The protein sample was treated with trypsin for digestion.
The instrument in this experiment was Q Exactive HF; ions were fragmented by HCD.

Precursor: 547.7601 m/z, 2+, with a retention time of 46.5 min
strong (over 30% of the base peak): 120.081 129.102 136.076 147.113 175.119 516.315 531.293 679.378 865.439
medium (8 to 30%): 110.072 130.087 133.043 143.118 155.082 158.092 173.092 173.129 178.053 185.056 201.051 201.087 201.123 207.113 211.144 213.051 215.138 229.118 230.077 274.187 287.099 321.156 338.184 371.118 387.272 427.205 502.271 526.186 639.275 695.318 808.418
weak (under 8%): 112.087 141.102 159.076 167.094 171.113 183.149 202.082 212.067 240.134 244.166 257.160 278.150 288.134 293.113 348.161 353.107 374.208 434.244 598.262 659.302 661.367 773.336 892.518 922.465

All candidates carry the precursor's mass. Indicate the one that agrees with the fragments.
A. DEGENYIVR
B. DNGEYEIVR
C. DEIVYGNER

Option B. The b and y ion matches total 3 for A, 9 for B and 1 for C.

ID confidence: 0.99
Identified fragments: 112.087 -> immonium R-NH3 | 136.076 -> immonium Y | 158.092 -> y1-NH3+ | 175.119 -> y1+ | 202.082 -> a2+ | 212.067 -> b2-H2O+ | 213.051 -> b2-NH3+ | 230.077 -> b2+ | 257.160 -> y2-NH3+ | 274.187 -> y2+ | 287.099 -> b3+ | 293.113 -> internal-EY | 387.272 -> y3+ | 516.315 -> y4+ | 661.367 -> y5-H2O+ | 679.378 -> y5+ | 808.418 -> y6+ | 865.439 -> y7+